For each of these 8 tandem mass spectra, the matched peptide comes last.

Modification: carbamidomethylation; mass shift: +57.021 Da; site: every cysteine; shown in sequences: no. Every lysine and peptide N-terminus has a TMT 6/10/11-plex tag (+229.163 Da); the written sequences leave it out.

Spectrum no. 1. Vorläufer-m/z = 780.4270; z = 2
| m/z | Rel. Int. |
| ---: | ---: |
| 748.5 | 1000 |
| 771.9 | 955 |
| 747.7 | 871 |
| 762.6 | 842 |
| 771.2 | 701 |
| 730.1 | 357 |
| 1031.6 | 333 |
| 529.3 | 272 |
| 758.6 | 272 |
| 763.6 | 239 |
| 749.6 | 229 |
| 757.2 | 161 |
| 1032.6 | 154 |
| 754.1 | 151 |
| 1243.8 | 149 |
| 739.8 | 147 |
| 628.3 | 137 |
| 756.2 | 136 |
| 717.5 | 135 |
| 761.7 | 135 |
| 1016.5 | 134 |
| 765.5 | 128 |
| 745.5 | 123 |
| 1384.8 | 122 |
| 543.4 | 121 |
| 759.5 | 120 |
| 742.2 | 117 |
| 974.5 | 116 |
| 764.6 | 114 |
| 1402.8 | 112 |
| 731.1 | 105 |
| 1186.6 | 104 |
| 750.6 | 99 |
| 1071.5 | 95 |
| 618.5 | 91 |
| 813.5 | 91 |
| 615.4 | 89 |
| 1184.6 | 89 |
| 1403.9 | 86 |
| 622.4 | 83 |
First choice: SPDFHEEIK
Reliability: near certain, 99%
Could also be: none in contention
Explained peaks: b3 (529.3) | y3 (618.5) | y8(2+) (622.4) | y4 (747.7) | parent-18(2+) (771.9) | b5 (813.5) | y6 (1031.6) | y6 isotope (1032.6) | b7 (1071.5) | b8 (1184.6) | y8 (1243.8)

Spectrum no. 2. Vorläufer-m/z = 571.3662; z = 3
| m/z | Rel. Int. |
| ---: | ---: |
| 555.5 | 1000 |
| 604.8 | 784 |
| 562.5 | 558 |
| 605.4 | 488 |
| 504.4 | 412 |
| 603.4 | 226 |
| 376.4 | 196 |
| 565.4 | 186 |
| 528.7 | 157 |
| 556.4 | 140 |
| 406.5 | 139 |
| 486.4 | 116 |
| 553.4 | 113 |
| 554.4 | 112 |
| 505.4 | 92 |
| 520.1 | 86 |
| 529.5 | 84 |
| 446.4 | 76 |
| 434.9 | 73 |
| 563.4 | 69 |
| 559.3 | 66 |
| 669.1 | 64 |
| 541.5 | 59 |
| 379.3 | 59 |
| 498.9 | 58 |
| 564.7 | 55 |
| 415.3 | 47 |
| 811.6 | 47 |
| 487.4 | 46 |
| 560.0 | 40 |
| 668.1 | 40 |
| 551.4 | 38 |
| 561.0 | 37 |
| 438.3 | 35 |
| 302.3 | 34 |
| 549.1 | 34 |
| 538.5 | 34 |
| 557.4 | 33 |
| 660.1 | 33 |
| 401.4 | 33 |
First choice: AVLQAVGQLVQK
Reliability: very likely, 90%
Could also be: none in contention
Explained peaks: y1 (376.4) | b6(2+) (406.5) | b7(2+) (434.9) | y2-18 (486.4) | b8(2+) (498.9) | y2 (504.4) | y2 isotope (505.4) | b9(2+) (555.5) | parent-18(3+) (565.4) | y3 (603.4) | b10(2+) (604.8) | b11(2+) (669.1) | b6 (811.6)

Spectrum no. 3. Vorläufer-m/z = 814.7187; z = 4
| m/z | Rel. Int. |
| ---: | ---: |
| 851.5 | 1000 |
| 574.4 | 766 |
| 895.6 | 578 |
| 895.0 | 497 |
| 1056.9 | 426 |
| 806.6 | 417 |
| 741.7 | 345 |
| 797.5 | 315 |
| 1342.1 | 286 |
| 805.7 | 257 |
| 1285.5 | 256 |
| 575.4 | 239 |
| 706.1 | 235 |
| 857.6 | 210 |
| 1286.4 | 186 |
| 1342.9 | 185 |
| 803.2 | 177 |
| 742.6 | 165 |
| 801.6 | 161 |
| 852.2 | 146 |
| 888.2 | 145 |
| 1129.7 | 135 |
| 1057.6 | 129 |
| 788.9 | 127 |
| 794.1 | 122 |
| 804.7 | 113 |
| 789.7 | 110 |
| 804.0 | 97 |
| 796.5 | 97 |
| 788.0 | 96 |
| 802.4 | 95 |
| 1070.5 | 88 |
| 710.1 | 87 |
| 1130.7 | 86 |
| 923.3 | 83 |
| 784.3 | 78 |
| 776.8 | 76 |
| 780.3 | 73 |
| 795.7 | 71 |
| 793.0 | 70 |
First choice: GPFPPPPPLPLAAPLPHSVPDSSALPTK
Reliability: very likely, 90%
Could also be: none in contention
Explained peaks: y3 (574.4) | y3 isotope (575.4) | b12(2+) (706.1) | y19(3+) (710.1) | y15(2+) (888.2) | b16(2+) (895.0) | b19(2+) (1056.9) | b9 (1129.7) | b9 isotope (1130.7) | b24(2+) (1285.5) | b25(2+) (1342.1)

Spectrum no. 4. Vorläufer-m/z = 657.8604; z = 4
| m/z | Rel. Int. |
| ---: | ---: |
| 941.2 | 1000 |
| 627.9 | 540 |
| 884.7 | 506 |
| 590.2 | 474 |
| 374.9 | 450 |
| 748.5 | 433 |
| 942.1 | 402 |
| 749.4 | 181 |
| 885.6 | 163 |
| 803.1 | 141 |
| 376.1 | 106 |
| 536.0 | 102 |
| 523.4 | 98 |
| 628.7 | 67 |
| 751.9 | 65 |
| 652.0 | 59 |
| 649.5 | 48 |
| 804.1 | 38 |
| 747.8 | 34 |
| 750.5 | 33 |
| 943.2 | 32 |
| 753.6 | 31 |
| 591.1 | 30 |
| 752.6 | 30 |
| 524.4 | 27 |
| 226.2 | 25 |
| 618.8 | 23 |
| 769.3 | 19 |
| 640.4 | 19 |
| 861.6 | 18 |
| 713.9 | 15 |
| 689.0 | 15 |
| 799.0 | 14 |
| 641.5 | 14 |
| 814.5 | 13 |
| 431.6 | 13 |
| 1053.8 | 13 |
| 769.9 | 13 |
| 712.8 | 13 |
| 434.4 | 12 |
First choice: DKMAEDEVEVYIPQFK
Reliability: very likely, 90%
Could also be: none in contention
Explained peaks: y4(2+) (374.9) | y2 (523.4) | y2 isotope (524.4) | y4 (748.5) | y4 isotope (749.4) | b9(2+) (753.6) | b10(2+) (803.1) | b11(2+) (884.7) | b12(2+) (941.2)

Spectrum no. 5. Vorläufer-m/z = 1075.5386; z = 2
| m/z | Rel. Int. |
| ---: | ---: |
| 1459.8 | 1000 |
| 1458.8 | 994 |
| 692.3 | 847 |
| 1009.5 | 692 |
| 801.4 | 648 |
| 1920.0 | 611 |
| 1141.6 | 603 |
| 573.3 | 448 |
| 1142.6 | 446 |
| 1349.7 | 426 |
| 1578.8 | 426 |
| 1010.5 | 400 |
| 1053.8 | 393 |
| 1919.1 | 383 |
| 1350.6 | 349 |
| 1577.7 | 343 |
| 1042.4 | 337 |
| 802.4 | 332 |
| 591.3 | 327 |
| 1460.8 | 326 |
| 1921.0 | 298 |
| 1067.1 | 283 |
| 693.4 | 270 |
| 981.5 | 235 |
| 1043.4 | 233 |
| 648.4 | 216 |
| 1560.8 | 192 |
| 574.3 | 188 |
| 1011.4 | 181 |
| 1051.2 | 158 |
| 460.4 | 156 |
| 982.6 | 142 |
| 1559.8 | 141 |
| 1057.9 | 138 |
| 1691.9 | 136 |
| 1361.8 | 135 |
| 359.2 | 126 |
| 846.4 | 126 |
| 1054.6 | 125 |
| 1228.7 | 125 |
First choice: ETMTPGYPQDLDIIDGR
Reliability: near certain, 99%
Could also be: none in contention
Explained peaks: b1 (359.2) | y4 or b2 (460.4) | y5 (573.3) | y5 isotope (574.3) | b3 (591.3) | b4 (692.3) | b4 isotope (693.4) | y7 (801.4) | y7 isotope (802.4) | b6 (846.4) | a7 (981.5) | b7 (1009.5) | b7 isotope (1010.5) | y10 (1141.6) | y10 isotope (1142.6) | b10 (1349.7) | b10 isotope (1350.6) | y12 (1361.8) | y13 (1458.8) | y13 isotope (1459.8) | y14 (1559.8) | b12-17 (1560.8) | b12 (1577.7) | b15 (1919.1)

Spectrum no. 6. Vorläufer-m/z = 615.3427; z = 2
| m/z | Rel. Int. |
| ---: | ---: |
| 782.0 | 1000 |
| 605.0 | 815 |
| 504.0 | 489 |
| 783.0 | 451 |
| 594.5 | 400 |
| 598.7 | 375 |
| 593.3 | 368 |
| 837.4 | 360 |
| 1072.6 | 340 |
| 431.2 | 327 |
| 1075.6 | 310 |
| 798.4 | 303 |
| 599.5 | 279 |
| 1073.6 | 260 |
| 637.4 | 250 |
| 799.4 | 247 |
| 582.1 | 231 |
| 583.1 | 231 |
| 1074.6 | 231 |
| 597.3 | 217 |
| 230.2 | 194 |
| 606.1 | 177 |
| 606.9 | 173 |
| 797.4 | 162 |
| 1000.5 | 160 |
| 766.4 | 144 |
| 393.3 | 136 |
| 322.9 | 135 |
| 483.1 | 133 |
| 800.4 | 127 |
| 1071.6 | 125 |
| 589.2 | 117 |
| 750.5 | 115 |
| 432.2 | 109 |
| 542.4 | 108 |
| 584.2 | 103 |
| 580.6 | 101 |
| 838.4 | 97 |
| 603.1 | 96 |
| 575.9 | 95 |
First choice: YAESSSK
Reliability: very likely, 90%
Could also be: none in contention
Explained peaks: b1 (393.3) | b3 (593.3) | y4 (637.4) | y5 (766.4) | y6 (837.4) | y6 isotope (838.4)

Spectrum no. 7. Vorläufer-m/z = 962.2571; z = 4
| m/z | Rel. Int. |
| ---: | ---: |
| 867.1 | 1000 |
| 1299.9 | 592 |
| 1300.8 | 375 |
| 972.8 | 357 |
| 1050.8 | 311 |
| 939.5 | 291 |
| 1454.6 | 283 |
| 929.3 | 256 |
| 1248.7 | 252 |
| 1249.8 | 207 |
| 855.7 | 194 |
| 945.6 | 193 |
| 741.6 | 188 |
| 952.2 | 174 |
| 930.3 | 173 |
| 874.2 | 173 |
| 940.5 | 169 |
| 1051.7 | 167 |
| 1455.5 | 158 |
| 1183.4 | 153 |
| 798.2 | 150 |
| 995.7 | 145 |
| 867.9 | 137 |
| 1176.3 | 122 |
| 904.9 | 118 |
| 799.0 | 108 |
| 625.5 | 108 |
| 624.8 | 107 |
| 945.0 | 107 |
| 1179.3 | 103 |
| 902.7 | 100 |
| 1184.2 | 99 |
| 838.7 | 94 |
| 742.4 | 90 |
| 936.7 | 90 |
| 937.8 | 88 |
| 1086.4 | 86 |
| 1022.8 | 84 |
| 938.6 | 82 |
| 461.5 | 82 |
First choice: SHGLESVPVLPGSGEAGVSFDLPAQADTLHSANK
Reliability: very likely, 90%
Could also be: none in contention
Explained peaks: b10(2+) (624.8) | y12(2+) (741.6) | y13(2+) (798.2) | b15(2+) (838.7) | y14(2+) (855.7) | y24(3+) (867.1) | b16(2+) (874.2) | b17(2+) (902.7) | y25(3+) (904.9) | y15(2+) (929.3) | b7 (939.5) | b7 isotope (940.5) | b18(2+) (952.2) | y16(2+) (972.8) | b19(2+) (995.7) | y18(2+) (1050.8) | y19(2+) (1086.4) | y21(2+) (1179.3) | b22(2+) (1183.4) | b10 (1248.7) | b10 isotope (1249.8) | y24(2+) (1299.9) | y27(2+) (1454.6)

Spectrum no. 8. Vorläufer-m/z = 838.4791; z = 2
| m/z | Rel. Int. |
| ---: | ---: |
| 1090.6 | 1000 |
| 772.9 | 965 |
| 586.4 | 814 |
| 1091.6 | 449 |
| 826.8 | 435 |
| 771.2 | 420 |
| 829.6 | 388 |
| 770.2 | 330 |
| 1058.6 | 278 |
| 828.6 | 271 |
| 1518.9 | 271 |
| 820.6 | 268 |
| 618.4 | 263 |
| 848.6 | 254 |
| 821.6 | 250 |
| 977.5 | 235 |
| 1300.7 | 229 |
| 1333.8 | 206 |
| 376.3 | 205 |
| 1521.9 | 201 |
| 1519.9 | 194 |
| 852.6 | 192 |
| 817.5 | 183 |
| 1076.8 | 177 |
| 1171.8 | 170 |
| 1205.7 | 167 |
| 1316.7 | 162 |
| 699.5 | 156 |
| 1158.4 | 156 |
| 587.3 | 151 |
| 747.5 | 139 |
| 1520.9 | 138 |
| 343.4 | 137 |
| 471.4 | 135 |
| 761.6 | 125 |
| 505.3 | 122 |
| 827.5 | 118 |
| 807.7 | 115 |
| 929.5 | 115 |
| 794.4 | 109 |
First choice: IQDLETELEK
Reliability: near certain, 99%
Could also be: none in contention
Explained peaks: b1 (343.4) | y1 (376.3) | b2 (471.4) | y2 (505.3) | b3 (586.4) | b3 isotope (587.3) | y3 (618.4) | b4 (699.5) | y4 (747.5) | b5 (828.6) | parent-18(2+) (829.6) | y5 (848.6) | b6 (929.5) | y6 (977.5) | b7 (1058.6) | y7 (1090.6) | y7 isotope (1091.6) | b8 (1171.8) | y8 (1205.7) | b9 (1300.7) | y9-17 (1316.7) | y9 (1333.8)

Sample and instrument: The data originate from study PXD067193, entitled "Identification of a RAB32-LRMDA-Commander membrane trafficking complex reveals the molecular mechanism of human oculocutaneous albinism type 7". Organism: Homo sapiens. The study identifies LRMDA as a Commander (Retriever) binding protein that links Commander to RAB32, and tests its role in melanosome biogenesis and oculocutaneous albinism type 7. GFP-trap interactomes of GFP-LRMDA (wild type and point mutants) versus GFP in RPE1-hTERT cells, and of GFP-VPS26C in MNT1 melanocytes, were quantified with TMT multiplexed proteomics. GFP-trap pulldowns from stably transduced cells; on-bead reduction, alkylation, trypsin digestion; TMT 10plex/TMTpro16 labelling, pooling, high-pH RP fractionation; nano-LC Orbitrap Fusion SPS-MS3 data-dependent acquisition; Proteome Discoverer quantification. The sample: material: GFP-trap pulldown from cultured cells; treatment: GFP-trap pull-down; method: TMT 10plex, high-pH fractionated, SPS-MS3, Proteome Discoverer result file. Enzyme used for proteolysis: trypsin. The data were collected using CID fragmentation. The fragment scans are low resolution (about ±0.5 m/z).